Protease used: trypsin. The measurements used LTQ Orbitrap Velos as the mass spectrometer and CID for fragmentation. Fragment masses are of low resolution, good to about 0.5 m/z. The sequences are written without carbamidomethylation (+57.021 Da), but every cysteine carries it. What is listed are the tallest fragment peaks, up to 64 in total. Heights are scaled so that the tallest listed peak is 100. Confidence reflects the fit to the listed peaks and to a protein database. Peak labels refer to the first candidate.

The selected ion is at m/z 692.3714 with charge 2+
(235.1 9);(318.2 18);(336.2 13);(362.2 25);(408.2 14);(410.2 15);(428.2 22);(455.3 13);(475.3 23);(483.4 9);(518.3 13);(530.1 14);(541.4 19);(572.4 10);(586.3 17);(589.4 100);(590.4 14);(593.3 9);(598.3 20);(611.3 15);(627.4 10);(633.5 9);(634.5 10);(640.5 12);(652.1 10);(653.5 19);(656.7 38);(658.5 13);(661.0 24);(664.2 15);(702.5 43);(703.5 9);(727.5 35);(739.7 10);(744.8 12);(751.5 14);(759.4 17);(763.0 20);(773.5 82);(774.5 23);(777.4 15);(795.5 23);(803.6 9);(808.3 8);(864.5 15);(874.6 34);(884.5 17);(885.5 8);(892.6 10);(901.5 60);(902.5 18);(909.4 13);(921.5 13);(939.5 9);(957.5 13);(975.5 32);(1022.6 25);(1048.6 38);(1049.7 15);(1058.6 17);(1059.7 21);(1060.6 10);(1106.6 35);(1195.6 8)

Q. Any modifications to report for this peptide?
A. No, none.

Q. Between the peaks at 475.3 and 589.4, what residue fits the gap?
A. The spacing of 114.1 matches asparagine (N), whose residue mass is 114.0.

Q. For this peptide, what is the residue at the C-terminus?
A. K = lysine.

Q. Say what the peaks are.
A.
362.2  y3+
475.3  y4+
589.4  y5+
702.5  y6+
773.5  y7+
901.5  y8+
1048.6  y9+
1195.6  y10+
336.2  b3+
483.4  b4+
611.3  b5+
795.5  b7+
909.4  b8+
1022.6  b9+
572.4  y5-NH3+
884.5  y8-NH3+
318.2  b3-H2O+
593.3  b5-H2O+
777.4  b7-H2O+
892.6  b8-NH3+
455.3  a4+
590.4  y5+ isotope
703.5  y6+ isotope
774.5  y7+ isotope
885.5  y8-NH3+ isotope
902.5  y8+ isotope
1049.7  y9+ isotope

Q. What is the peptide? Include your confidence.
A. TSFFQALNINTK
ID confidence: 99%

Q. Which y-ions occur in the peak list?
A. y3, y4, y5, y6, y7, y8, y9 and y10.